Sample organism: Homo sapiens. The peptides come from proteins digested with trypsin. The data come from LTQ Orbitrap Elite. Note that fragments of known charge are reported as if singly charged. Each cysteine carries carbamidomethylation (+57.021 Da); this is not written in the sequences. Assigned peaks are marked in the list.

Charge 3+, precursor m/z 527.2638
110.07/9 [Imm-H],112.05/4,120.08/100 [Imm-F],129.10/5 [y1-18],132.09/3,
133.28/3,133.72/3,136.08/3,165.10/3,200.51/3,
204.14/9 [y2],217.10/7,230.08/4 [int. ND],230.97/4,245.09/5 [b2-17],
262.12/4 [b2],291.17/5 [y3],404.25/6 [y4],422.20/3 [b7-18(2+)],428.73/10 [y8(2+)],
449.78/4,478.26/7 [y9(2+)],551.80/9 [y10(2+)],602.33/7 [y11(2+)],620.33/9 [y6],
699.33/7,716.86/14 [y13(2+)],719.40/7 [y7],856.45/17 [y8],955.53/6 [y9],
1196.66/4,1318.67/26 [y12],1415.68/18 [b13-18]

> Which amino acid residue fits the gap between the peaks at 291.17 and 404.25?
Observed difference: 113.08. Matching residue: leucine or isoleucine (L/I). Residue mass: 113.08.

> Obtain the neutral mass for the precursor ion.
1578.770 Da, which is the difference m/z − 1.00728 multiplied by 3.

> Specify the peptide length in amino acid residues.
Its length is 14 residues.

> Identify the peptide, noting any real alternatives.
#1 FNDTFVHVTDLSGK (prob. 99%)